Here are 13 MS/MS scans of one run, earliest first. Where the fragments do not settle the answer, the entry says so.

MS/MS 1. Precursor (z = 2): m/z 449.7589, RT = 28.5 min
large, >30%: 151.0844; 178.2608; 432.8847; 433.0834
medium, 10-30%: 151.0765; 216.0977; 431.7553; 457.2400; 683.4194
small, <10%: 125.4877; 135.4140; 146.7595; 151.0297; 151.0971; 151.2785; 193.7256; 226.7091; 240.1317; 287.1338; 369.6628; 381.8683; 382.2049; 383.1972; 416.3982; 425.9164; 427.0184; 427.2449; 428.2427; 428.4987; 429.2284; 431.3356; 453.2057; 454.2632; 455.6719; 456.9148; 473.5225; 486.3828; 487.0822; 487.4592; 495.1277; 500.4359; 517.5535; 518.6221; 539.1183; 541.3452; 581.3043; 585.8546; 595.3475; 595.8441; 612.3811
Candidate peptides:
#1 SQAAVPARV, about even
#2 SQAGIPVRA, less likely
Different peptides fit this precursor.
Fragment ions, taking the likeliest candidate:
541.3452 y(5)
612.3811 y(6)
683.4194 y(7)
216.0977 b(2)
287.1338 b(3)
457.2400 b(5)

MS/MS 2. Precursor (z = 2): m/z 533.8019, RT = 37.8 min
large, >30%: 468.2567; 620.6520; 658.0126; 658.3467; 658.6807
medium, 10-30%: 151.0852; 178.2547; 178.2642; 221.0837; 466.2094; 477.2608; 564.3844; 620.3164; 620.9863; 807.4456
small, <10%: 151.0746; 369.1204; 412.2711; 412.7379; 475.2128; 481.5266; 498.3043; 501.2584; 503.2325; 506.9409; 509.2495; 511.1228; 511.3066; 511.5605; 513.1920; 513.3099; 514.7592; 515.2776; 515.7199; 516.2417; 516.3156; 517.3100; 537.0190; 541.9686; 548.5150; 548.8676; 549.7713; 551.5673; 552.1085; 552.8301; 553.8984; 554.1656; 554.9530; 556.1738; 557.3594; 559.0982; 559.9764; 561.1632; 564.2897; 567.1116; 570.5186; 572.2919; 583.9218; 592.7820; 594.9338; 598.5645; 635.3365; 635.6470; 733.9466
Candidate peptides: unassigned

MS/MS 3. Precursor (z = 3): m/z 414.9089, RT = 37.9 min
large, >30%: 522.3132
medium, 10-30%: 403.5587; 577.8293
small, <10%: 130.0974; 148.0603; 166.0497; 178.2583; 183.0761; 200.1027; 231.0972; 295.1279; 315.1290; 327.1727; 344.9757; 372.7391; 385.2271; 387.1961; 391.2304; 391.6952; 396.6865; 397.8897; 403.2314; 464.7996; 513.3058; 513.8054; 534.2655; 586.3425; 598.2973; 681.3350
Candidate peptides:
#1 AQDLATVRQKL, highly likely
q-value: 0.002; Protein: Glial fibrillary acidic protein (GFAP, P14136); Species: Homo sapiens
Fragment ions:
372.7391 y(6)^2
464.7996 y(8)^2
522.3132 y(9)^2
586.3425 y(10)^2
391.2304 y(10)^3
200.1027 b(2)
315.1290 b(3)
513.3058 y(9)-18^2
577.8293 y(10)-17^2
183.0761 b(2)-17
513.8054 y(9)-18^2 isotope

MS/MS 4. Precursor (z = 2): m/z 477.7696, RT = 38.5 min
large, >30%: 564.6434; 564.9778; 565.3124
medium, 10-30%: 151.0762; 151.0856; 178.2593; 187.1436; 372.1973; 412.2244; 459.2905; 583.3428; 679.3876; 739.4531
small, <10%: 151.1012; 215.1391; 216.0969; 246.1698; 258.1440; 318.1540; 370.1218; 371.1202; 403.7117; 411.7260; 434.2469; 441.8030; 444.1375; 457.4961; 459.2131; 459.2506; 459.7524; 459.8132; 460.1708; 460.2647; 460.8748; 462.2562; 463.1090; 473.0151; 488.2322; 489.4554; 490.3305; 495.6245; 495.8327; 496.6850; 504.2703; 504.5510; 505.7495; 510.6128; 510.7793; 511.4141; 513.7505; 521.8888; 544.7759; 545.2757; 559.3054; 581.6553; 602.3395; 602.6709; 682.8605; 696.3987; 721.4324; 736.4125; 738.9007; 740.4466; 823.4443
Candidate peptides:
#1 SQRPPIGSI, highly likely
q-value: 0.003; Protein: Dysbindin domain-containing protein 2 (DBNDD2, Q9BQY9); Species: Homo sapiens
Fragment ions:
583.3428 y(6)
739.4531 y(7)
216.0969 b(2)
372.1973 b(3)
679.3876 b(6)
736.4125 b(7)
823.4443 b(8)
412.2244 b(8)^2
258.1440 y(3)-18
721.4324 y(7)-18
403.7117 b(8)-17^2

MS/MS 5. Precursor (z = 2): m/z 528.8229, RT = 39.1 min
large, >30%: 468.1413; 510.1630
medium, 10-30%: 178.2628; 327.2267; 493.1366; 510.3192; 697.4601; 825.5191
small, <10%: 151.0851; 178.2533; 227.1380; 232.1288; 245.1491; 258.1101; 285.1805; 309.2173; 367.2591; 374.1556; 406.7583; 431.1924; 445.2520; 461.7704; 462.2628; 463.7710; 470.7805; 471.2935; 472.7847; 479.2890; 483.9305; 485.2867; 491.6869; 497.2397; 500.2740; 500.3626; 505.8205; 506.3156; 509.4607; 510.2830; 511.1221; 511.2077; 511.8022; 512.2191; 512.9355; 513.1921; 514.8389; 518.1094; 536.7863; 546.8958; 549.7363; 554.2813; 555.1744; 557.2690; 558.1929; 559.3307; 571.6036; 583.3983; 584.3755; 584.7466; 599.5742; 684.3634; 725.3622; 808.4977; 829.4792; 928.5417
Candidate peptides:
#1 KVKDILQNV, highly likely
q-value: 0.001; Protein: ATP-dependent DNA helicase Q1 (RECQL, P46063); Species: Homo sapiens
Fragment ions:
232.1288 y(2)
829.4792 y(7)
928.5417 y(8)
471.2935 b(4)
584.3755 b(5)
697.4601 b(6)
825.5191 b(7)
808.4977 b(7)-17
461.7704 b(8)-17^2

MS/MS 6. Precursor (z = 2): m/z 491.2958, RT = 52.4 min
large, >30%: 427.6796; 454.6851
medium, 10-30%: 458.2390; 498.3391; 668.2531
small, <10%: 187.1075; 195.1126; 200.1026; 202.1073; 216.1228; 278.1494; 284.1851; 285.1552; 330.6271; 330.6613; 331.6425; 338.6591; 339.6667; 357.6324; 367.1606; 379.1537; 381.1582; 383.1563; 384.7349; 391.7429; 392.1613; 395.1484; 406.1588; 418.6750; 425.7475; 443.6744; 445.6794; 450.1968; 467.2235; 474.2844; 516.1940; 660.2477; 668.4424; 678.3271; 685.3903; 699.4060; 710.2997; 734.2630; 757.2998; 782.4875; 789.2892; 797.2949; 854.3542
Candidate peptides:
#1 AQNGIPLRI, highly likely
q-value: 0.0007; Protein: Retrotransposon-derived protein PEG10 (PEG10, Q86TG7); Species: Homo sapiens
Fragment ions:
498.3391 y(4)
668.4424 y(6)
782.4875 y(7)
391.7429 y(7)^2
200.1026 b(2)
425.7475 b(8)^2
467.2235 b(5)-17

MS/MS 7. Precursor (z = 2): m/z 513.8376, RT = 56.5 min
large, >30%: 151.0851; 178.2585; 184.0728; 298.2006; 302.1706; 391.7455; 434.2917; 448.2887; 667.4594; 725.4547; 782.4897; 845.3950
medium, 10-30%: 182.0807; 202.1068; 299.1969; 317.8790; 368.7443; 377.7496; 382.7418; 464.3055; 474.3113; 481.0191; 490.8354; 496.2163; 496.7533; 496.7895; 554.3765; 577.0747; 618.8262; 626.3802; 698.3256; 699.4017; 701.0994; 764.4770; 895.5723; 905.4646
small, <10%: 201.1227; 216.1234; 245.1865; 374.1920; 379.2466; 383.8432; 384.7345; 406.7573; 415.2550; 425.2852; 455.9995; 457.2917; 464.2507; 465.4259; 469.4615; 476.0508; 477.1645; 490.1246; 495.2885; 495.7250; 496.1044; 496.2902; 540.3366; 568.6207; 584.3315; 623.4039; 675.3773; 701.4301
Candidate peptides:
#1 RLKGVIDLI, almost certain
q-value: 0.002; Protein: Eukaryotic translation initiation factor 4 gamma 1 (EIF4G1, Q04637); Species: Homo sapiens
Fragment ions:
245.1865 y(2)
379.2466 y(7)^2
554.3765 b(5)
667.4594 b(6)
782.4897 b(7)
391.7455 b(7)^2
895.5723 b(8)
448.2887 b(8)^2
764.4770 b(7)-18
382.7418 b(7)-18^2

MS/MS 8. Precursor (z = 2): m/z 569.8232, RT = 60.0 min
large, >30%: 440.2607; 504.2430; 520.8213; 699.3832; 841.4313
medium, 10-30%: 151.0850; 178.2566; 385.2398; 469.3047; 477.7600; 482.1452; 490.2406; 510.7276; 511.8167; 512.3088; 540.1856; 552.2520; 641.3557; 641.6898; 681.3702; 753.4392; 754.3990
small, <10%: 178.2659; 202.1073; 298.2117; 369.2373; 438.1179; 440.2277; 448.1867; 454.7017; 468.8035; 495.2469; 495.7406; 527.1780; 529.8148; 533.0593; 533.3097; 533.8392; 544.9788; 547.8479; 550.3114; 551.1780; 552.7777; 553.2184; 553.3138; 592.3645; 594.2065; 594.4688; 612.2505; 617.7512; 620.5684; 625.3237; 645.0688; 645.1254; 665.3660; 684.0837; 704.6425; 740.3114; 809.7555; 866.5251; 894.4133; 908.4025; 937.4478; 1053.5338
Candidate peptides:
#1 ALISWQPPRA, highly likely
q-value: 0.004; Protein: Tenascin-R (TNR, Q92752); Species: Homo sapiens
Fragment ions:
440.2607 y(4)
754.3990 y(6)
841.4313 y(7)
477.7600 y(8)^2
298.2117 b(3)
385.2398 b(4)
699.3832 b(6)
553.3138 b(5)-18
681.3702 b(6)-18

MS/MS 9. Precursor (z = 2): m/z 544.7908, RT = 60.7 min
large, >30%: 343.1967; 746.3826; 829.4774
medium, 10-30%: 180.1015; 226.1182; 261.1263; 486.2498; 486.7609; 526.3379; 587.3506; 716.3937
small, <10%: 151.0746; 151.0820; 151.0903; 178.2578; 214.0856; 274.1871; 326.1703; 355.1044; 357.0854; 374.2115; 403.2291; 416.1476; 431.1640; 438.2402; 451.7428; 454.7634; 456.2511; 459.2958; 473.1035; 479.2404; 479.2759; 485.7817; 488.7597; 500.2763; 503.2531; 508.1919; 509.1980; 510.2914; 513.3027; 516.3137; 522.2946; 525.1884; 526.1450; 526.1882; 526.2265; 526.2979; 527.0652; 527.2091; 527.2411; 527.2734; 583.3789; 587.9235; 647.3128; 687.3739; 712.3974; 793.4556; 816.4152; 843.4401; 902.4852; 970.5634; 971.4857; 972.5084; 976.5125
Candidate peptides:
#1 LM[Oxidation]LERSPQV, about even
#2 RLFDDVPQV, less likely
Different peptides fit this precursor.
Fragment ions, taking the likeliest candidate:
343.1967 y(3)
261.1263 b(2)
374.2115 b(3)
503.2531 b(4)
746.3826 b(6)
843.4401 b(7)
971.4857 b(8)
486.2498 b(8)^2
326.1703 y(3)-17
479.2404 y(8)-18^2
226.1182 internal-PQ

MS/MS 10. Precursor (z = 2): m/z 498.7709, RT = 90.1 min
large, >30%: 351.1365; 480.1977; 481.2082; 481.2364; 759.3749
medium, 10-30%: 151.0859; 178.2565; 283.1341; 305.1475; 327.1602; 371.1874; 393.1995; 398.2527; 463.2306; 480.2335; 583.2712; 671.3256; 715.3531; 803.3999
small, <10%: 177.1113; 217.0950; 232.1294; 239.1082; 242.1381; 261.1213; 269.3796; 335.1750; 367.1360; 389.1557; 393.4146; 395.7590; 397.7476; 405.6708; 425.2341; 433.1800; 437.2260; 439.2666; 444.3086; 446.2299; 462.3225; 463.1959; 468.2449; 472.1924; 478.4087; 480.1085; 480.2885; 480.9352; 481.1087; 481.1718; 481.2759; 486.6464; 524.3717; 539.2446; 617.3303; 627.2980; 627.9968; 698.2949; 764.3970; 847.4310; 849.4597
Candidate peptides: no reliable match

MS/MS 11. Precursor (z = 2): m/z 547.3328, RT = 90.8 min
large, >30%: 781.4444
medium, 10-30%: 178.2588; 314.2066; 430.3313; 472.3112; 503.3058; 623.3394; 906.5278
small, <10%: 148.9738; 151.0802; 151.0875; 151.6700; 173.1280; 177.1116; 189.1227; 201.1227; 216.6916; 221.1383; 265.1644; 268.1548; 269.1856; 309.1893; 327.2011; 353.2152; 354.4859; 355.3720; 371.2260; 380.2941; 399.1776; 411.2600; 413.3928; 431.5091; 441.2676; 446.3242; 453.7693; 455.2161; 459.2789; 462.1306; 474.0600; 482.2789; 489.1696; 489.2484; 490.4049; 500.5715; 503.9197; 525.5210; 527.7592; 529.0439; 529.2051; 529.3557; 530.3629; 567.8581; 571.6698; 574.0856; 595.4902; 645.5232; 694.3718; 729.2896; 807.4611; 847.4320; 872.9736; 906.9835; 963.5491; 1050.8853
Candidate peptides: not identified
Seems to contain ions of: SLLPPDALVGL [z=2] - y(2) 189.1227, b(2) 201.1227, b(3) 314.2066, b(4) 411.2600, y(5) 472.3112, b(6) 623.3394, y(8) 781.4444, b(8) 807.4611, b(9) 906.5278, b(10) 963.5491

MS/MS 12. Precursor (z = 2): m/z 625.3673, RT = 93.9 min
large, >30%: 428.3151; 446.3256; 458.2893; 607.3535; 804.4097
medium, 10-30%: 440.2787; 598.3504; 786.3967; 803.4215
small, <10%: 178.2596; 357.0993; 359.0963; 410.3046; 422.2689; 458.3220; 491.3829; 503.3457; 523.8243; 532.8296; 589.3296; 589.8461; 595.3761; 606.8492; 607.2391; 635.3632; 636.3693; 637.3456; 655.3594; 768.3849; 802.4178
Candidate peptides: no peptide assigned

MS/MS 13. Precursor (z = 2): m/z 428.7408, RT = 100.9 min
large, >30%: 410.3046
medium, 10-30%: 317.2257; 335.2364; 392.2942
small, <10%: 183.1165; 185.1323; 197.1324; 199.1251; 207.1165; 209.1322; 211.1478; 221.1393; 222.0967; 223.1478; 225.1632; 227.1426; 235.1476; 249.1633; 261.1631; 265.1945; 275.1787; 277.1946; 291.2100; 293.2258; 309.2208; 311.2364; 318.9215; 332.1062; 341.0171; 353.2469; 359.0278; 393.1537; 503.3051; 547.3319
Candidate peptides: unidentified

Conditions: Sample: Homo sapiens. Sample details: material: brain tumor tissue; clinical group: medulloblastoma; extract: HLA class I immunoprecipitation (W6/32). Digestion enzyme: none used. Spectra from Orbitrap Fusion Lumos, fragmentation method CID.